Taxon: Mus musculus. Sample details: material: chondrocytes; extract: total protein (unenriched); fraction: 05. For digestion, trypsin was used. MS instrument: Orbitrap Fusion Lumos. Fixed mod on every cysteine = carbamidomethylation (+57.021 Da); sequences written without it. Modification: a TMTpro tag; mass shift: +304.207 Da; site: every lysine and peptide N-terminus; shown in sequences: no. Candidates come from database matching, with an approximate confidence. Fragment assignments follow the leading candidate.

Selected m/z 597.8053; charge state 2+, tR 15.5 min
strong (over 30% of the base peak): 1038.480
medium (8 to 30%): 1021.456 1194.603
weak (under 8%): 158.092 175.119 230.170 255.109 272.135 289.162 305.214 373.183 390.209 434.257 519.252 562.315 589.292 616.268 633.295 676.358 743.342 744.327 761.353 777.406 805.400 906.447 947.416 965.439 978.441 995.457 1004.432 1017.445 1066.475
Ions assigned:
ion	m/z
y1	175.119
y2	289.162
y3	390.209
y4	519.252
y5	633.295
y6	761.353
b1	434.257
b2	562.315
b3	676.358
b4	805.400
b5	906.447
y1-NH3	158.092
y2-NH3	272.135
y3-NH3	373.183
y5-NH3	616.268
y6-H2O	743.342
y6-NH3	744.327
a4	777.406
precursor-NH3²⁺	589.292
precursor	1194.603
intact tag	305.214
Leading candidate: EQNETNR
How sure: 0.99
Formula: C41[13C]7H80N14[15N]2O19 | Calculated monoisotopic mass: 1193.5961 Da | Error: -0.1 ppm | Share of listed intensity explained: 36% | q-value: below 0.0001 | From protein: Methionine synthase reductase (Mtrr, Q8C1A3) | Location: 207-213 | Organism: Mus musculus | Order taken from the database: none